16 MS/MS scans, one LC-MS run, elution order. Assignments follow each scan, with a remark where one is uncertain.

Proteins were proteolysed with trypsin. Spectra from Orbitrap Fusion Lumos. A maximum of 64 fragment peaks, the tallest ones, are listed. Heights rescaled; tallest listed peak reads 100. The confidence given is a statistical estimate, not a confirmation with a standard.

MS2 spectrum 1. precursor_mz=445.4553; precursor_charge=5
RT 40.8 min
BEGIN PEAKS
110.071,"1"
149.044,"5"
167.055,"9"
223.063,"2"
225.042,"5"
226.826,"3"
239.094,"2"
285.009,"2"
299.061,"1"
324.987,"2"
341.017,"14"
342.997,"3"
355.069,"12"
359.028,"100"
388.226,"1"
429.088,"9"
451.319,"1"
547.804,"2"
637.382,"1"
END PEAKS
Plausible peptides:
- (tmtpro)-VHRPEGNLEIHGEK(tmtpro) (60%)
Matched peaks:
imm H 110.071
y1 451.319
b7++ 547.804
y3 637.382

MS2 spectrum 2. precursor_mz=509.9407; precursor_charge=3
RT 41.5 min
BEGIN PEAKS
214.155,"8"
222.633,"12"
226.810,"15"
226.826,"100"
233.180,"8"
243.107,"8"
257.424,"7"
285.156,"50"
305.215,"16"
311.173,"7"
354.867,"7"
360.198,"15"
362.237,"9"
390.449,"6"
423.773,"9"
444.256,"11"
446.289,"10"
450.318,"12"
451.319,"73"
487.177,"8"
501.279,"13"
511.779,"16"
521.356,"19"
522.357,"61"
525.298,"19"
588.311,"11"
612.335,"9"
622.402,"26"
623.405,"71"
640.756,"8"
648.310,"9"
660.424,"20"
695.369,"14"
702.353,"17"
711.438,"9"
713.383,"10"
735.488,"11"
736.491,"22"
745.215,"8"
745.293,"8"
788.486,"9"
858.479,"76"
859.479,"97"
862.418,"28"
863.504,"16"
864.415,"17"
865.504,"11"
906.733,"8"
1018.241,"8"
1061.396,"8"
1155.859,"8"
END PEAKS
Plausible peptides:
- (tmtpro)-GYSTLNSGPATR (90%)
Elemental formula: C59[13C]7H107N17[15N]2O22
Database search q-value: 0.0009
Matched peaks:
y4++ 222.633
whole tag 305.215
b1 362.237
y4 444.256
y5 501.279
b2 525.298
y6 588.311
b3 612.335
b4-H2O 695.369
y7 702.353
b4 713.383

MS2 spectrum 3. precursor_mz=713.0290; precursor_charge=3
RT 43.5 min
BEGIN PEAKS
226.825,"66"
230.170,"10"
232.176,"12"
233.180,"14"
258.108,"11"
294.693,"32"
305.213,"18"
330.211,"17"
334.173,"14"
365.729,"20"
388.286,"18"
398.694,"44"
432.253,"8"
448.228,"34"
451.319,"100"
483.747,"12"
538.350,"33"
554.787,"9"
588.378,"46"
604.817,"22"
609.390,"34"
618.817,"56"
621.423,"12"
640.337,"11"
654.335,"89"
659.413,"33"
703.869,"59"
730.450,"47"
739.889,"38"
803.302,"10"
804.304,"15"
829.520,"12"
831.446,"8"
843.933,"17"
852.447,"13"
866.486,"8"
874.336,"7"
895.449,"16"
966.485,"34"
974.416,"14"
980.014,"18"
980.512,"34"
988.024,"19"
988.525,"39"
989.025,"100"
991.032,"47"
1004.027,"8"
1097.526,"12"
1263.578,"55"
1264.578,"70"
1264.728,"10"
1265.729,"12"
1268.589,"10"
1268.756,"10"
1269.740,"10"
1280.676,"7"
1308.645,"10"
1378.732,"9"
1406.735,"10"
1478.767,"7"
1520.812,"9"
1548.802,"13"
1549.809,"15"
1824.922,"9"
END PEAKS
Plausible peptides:
- (tmtpro)-SM(ox)QEVAMSSQEASK(tmtpro) (90%)
Elemental formula: C75[13C]14H151N19[15N]4O32S2
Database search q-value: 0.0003
Matched peaks:
whole tag 305.213
y1 451.319
y2 538.350
y3 609.390
b5-CH4SO 831.446
y5 866.486
b5 895.449
b6 966.485
b7 1097.526
Probably co-isolated: (tmtpro)-ERGEGFQQAVAAHK(tmtpro) [z=3] - y2 588.378, y3 659.413, y4 730.450, y5 829.520, b6 980.512, b10 1406.735, b12 1548.802

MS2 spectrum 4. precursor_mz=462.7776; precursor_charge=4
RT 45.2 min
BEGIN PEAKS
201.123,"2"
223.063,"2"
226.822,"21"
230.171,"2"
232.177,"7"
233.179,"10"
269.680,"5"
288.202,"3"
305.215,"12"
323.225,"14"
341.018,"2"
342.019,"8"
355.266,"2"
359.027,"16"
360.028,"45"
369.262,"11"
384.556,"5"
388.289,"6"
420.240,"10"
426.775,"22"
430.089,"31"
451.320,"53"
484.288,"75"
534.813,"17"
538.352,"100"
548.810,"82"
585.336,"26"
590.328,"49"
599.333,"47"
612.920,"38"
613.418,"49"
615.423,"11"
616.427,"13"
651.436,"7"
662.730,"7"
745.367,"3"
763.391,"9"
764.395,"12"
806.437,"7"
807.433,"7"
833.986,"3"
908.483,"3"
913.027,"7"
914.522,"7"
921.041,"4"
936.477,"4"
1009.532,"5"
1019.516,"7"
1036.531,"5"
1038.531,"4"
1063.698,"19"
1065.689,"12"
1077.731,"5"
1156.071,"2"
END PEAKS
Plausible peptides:
- (tmtpro)-K(tmtpro)DDETLSK(tmtpro) (99%)
Elemental formula: C62[13C]21H141N13[15N]6O26
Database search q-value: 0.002
Matched peaks:
internal LS 201.123
y2++ 269.680
whole tag 305.215
b1++ 369.262
b2++ 426.775
y1 451.320
b3++ 484.288
y2 538.352
b4++ 548.810
b5-H2O++ 590.328
b5++ 599.333
y3 651.436

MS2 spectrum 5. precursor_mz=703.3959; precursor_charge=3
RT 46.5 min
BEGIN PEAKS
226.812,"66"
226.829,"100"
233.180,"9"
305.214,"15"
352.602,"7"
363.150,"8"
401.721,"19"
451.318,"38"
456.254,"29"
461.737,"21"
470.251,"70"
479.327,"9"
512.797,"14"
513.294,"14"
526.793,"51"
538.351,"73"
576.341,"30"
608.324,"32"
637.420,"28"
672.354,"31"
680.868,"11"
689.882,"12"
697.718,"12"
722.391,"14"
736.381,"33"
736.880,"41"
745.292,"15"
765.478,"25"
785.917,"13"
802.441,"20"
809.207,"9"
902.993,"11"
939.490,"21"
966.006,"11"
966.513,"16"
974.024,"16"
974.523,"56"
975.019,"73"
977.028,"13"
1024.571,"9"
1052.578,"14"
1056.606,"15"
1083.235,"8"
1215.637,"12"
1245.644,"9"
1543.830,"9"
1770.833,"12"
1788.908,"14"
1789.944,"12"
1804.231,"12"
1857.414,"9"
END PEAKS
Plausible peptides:
- (tmtpro)-RDPEHIYQQVSK(tmtpro) (99%)
Elemental formula: C81[13C]14H152N22[15N]4O27
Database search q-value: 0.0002
Matched peaks:
whole tag 305.214
b4++ 401.721
y1 451.318
b5-NH3++ 461.737
b5++ 470.251
b6++ 526.793
y2 538.351
b2 576.341
b7++ 608.324
y3 637.420
b8++ 672.354
prec-NH3+++ 697.718
b9++ 736.381
b9++ 13C 736.880
y4 765.478
b10++ 785.917
b4 802.441
b5 939.490
b6 1052.578
y6 1056.606
b7 1215.637

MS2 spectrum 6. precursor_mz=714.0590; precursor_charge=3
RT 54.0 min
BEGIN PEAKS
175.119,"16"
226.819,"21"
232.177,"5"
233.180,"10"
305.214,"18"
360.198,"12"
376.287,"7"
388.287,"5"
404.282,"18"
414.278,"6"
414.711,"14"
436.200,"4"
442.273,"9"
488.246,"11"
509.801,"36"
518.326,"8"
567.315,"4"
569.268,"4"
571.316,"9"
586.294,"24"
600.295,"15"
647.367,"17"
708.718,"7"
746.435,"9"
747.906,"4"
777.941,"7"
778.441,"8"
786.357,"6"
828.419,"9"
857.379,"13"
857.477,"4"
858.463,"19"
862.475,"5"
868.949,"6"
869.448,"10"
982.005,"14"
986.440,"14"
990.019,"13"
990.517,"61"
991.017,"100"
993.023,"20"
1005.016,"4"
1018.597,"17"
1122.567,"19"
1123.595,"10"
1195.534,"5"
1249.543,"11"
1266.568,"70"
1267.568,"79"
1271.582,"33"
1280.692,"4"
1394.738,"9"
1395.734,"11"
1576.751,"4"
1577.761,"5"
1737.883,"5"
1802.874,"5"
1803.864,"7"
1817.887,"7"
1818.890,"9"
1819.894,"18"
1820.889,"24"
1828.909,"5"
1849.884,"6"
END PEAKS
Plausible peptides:
- (tmtpro)-VNEVNFDK(tmtpro)PENAR (99%)
Elemental formula: C81[13C]14H152N22[15N]4O29
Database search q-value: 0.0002
Matched peaks:
y1 175.119
whole tag 305.214
y3 360.198
a1 376.287
b1 404.282
y6++ 509.801
b2 518.326
y7++ 567.315
y5-NH3 569.268
y5 586.294
b3 647.367
b4 746.435
b8++ 777.941
b8++ 13C 778.441
y12++ 868.949
y12++ 13C 869.448
b6-NH3 990.517
y6 1018.597
b7 1122.567
y8 1280.692
y9 1394.738
y9 13C 1395.734

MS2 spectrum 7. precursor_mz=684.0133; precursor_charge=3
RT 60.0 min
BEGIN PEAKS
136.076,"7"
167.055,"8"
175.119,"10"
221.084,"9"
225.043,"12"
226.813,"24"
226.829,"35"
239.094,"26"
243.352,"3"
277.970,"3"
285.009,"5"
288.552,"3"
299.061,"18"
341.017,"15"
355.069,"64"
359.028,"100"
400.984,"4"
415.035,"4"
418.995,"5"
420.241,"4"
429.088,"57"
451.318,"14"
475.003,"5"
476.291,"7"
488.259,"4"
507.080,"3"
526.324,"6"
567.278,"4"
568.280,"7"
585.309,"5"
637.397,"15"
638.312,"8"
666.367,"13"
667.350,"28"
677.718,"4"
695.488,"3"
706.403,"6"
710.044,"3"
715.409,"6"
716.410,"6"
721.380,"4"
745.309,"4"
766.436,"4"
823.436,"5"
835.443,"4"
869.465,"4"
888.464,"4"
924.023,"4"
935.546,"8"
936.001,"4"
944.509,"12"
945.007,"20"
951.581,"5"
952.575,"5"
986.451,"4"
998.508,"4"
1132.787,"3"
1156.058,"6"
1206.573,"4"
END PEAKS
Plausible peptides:
- (tmtpro)-DM(ox)AFNSPNSEWK(tmtpro) (90%)
Elemental formula: C78[13C]14H138N18[15N]4O28S
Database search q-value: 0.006
Matched peaks:
b1 420.241
y1 451.318
b2 567.278
y2 637.397
b3 638.312
b4-CH4SO 721.380
y3 766.436
b6 986.451

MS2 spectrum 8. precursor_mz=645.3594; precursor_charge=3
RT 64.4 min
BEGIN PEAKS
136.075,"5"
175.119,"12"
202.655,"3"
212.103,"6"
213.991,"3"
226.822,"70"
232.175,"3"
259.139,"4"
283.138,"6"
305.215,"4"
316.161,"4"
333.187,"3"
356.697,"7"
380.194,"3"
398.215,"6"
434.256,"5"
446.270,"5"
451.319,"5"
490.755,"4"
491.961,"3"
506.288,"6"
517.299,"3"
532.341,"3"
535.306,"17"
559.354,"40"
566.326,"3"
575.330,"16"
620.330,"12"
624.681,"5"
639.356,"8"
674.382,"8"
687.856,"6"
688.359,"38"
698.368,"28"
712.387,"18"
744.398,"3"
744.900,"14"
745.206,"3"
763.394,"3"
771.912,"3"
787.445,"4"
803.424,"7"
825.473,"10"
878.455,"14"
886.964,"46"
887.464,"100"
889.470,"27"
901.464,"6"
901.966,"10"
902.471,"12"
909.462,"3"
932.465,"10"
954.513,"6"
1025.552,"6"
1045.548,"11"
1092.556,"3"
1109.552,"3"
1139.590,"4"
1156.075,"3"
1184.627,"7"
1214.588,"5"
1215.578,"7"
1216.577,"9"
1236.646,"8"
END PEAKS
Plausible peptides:
- (tmtpro)-SNNIRIEEDLLGTR (99%)
Elemental formula: C75[13C]7H141N23[15N]2O28
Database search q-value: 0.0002
Matched peaks:
y1 175.119
y2-NH3 259.139
whole tag 305.215
y3-NH3 316.161
y3 333.187
y4 446.270
b2 506.288
y5 559.354
b7++ 566.326
b3 620.330
prec-H2O+++ 639.356
y6 674.382
b9++ 688.359
b10++ 744.900
y13-NH3++ 763.394
y13++ 771.912
y7 803.424
y8 932.465
y9 1045.548
y10-NH3 1184.627
Probably co-isolated: (tmtpro)-ETYPNAEIHWITR [z=3] - b2 535.306, y4 575.330, b3 698.368, y5 712.387, y6 825.473, b5 909.462, y7 954.513, y8 1025.552, y9 1139.590, y10 1236.646

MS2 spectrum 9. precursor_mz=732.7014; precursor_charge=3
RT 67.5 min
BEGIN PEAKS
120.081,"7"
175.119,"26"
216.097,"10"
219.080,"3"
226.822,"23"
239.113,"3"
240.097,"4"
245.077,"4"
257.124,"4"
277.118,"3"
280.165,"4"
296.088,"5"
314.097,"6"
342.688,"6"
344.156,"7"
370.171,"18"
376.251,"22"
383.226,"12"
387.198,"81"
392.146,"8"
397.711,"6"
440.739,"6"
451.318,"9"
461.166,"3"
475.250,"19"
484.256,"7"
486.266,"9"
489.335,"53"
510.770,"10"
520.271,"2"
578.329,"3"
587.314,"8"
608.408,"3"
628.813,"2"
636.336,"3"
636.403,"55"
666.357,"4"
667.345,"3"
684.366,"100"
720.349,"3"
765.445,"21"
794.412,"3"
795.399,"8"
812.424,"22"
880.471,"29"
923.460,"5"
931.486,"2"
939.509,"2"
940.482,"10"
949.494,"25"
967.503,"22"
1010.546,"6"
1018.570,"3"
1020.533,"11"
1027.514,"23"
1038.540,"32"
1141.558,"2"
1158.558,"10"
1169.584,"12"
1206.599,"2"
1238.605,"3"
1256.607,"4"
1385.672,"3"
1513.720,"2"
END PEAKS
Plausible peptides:
- (tmtpro)-ALFEDSAMSQQPTVPDR (99%)
Elemental formula: C88[13C]7H151N23[15N]2O32S
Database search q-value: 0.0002
Matched peaks:
imm F 120.081
y1 175.119
internal SQ 216.097
internal MS 219.080
internal ED 245.077
internal QQ 257.124
internal FE 277.118
y6++ 342.688
internal SQQ 344.156
y3-NH3 370.171
b1 376.251
y3 387.198
internal FED 392.146
y7-H2O++ 397.711
y4 486.266
b2 489.335
y5 587.314
a3 608.408
b3 636.403
y6-H2O 666.357
y6-NH3 667.345
y6 684.366
b4 765.445
y7-H2O 794.412
y7-NH3 795.399
y7 812.424
b5 880.471
y8-NH3 923.460
a6 939.509
y8 940.482
b6-H2O 949.494
b6 967.503
a7 1010.546
b7-H2O 1020.533
y9 1027.514
b7 1038.540
y10 1158.558
b8 1169.584
b9-H2O 1238.605
b9 1256.607

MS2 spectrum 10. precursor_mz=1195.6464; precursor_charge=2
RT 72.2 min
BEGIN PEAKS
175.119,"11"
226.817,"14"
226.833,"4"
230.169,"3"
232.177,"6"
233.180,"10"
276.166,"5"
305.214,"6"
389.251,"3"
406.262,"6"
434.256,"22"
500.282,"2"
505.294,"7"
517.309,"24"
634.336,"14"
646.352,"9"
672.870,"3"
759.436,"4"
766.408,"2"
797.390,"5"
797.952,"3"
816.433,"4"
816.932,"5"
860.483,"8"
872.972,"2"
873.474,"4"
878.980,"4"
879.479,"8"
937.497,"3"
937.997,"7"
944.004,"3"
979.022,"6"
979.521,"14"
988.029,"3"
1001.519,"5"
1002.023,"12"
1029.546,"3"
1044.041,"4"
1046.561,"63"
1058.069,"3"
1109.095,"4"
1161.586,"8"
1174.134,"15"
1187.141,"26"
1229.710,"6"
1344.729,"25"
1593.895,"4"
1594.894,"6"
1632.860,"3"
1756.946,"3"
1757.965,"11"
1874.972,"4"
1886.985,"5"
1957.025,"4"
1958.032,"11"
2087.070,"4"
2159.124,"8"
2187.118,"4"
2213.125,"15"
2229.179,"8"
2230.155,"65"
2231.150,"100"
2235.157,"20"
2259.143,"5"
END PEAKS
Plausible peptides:
- (tmtpro)-EAEYK(tmtpro)DWTIEQITR (99%)
Elemental formula: C95[13C]14H170N22[15N]4O33
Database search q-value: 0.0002
Matched peaks:
y1 175.119
y2 276.166
whole tag 305.214
y3 389.251
a1 406.262
b1 434.256
y4-NH3 500.282
b2 505.294
y4 517.309
b3 634.336
y5 646.352
y6 759.436
b4 797.390
b8++ 816.433
b8++ 13C 816.932
y7 860.483
b9++ 872.972
b9++ 13C 873.474
y11++ 878.980
y11++ 13C 879.479
b10++ 937.497
y13++ 979.022
b11++ 1001.519
y8-NH3 1029.546
y8 1046.561
b12++ 1058.069
y9 1161.586
prec-NH3++ 1187.141
b5 1229.710
b6 1344.729
y10 1593.895
y10 13C 1594.894
y11 1756.946
y13 1957.025

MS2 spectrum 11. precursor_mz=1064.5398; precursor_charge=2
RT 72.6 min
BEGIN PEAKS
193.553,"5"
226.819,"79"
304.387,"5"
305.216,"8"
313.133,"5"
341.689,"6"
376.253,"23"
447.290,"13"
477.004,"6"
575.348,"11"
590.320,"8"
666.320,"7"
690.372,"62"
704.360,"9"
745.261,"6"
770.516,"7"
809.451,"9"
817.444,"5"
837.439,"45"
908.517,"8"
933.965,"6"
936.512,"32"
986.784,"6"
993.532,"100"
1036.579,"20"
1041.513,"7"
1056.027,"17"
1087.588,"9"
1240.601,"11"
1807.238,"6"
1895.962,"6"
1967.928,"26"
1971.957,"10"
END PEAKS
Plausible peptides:
- (tmtpro)-NGNNLAAQVEFETFNR (90%)
Elemental formula: C86[13C]7H143N25[15N]2O30
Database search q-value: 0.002
Matched peaks:
whole tag 305.216
b3 590.320
y5 666.320
b4 704.360
b5 817.444
y8 1041.513
prec-NH3++ 1056.027
b8 1087.588
y10 1240.601

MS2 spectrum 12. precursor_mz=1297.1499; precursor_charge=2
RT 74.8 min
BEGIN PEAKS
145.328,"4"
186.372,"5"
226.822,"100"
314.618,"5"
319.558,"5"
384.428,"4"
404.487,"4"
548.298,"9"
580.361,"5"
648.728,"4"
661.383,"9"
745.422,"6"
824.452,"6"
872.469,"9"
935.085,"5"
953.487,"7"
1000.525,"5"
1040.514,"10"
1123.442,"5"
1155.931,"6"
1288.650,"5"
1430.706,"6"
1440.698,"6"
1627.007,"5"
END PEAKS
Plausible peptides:
- (tmtpro)-NELYESINYYQYEEK(tmtpro) (99%)
Elemental formula: C106[13C]14H175N21[15N]4O38
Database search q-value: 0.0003
Matched peaks:
b2 548.298
y2 580.361
b3 661.383
b4 824.452
y4 872.469
b5 953.487
y5 1000.525
b6 1040.514
prec-NH3++ 1288.650
b9 1430.706
y8 1440.698

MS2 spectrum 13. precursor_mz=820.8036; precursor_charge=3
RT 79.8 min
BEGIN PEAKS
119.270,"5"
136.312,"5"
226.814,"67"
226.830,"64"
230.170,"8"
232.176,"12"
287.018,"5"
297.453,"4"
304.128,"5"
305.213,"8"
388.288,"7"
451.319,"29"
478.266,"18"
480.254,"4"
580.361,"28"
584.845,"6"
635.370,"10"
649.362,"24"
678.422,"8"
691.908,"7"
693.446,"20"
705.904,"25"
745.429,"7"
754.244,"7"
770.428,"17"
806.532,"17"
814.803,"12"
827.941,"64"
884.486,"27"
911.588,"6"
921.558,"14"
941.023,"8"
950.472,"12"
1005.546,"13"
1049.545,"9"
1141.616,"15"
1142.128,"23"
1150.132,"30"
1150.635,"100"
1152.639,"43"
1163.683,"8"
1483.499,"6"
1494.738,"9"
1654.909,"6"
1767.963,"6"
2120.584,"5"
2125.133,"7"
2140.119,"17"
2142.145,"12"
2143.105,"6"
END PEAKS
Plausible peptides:
- (tmtpro)-SETK(tmtpro)NELEDLLEK(tmtpro) (99%)
Elemental formula: C89[13C]21H185N19[15N]6O36
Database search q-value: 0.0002
Matched peaks:
whole tag 305.213
y1 451.319
y2 580.361
b5++ 584.845
b6++ 649.362
y3 693.446
b7++ 705.904
b8++ 770.428
y4 806.532
prec-H2O+++ 814.803
b9++ 827.941
b10++ 884.486
y5 921.558
b11++ 941.023
b12++ 1005.546
y7 1163.683
b10 1767.963

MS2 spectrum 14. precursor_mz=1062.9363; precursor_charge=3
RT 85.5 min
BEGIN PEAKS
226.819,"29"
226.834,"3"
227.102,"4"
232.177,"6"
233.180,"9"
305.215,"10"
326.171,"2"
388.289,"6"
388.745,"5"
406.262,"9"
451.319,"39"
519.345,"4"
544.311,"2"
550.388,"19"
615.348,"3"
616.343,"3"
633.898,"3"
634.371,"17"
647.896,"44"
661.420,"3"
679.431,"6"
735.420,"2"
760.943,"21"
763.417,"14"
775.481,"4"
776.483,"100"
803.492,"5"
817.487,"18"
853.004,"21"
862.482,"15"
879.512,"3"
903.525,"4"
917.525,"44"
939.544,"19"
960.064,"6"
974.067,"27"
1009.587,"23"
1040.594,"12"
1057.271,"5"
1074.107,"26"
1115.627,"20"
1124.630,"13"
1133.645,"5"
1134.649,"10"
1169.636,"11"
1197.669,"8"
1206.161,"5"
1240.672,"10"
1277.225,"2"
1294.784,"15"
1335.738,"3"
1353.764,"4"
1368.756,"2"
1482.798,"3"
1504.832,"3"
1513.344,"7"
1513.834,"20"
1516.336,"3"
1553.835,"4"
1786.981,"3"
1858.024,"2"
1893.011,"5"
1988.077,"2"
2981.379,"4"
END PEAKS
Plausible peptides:
- (tmtpro)-TLDEVK(tmtpro)PEIAELAETYPEVK(tmtpro) (99%)
Elemental formula: C126[13C]21H239N25[15N]6O45
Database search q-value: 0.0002
Matched peaks:
internal PE 227.102
whole tag 305.215
internal PEV 326.171
y4++ 388.745
b1 406.262
y1 451.319
b2 519.345
y2 550.388
b3 634.371
b6++ 647.896
y3-H2O 661.420
y3 679.431
a4 735.420
b8++ 760.943
b4 763.417
y4 776.483
b9++ 817.487
b10++ 853.004
b5 862.482
b11++ 917.525
y5 939.544
b12++ 974.067
b13++ 1009.587
y6 1040.594
b14++ 1074.107
b15-H2O++ 1115.627
b15++ 1124.630
y7 1169.636
b16++ 1206.161
y8 1240.672
y17++ 1277.225
b6 1294.784
y9-H2O 1335.738
y9 1353.764
b19++ 1368.756
y10 1482.798
y11 1553.835
y14 1893.011

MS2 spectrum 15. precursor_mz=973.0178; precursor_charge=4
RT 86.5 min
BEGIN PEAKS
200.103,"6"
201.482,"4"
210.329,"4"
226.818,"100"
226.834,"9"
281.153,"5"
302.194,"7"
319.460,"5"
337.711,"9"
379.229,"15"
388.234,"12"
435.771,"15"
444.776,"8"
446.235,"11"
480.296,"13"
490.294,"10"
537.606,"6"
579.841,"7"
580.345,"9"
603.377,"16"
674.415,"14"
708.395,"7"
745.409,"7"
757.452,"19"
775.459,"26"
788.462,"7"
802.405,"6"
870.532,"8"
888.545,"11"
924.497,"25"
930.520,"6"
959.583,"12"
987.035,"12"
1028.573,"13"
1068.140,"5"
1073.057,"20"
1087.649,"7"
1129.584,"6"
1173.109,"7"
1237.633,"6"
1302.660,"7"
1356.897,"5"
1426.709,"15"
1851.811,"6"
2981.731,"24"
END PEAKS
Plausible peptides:
- (tmtpro)-NALATIAQAQEESLGDNK(tmtpro)PADDLLNLEGVDR (99%)
Elemental formula: C153[13C]14H276N42[15N]4O59
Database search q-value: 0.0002
Matched peaks:
y4 446.235
b2 490.294
b3 603.377
b4 674.415
b5-H2O 757.452
b5 775.459
y7 802.405
b6-H2O 870.532
b6 888.545
b7 959.583
y15++ 987.035
y9 1028.573
y17++ 1073.057
b8 1087.649
y19++ 1173.109
y20++ 1237.633
y13 1426.709

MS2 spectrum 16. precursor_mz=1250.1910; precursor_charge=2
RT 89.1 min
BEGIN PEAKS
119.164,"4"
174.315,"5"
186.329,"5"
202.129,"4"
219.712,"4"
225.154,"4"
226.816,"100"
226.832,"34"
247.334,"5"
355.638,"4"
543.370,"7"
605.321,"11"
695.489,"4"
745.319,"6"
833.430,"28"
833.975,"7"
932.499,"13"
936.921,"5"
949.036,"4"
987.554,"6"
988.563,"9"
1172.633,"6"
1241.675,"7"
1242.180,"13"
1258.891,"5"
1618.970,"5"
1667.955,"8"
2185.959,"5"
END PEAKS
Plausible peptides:
- (tmtpro)-ANDIDVPAALIDSEIDVLRR (90%)
Elemental formula: C102[13C]7H184N28[15N]2O36
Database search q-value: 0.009
Matched peaks:
y4 543.370
b3 605.321
b5 833.430
y15++ 833.975
b6 932.499
y8 987.554
prec-NH3++ 1241.675
prec-NH3++ 13C 1242.180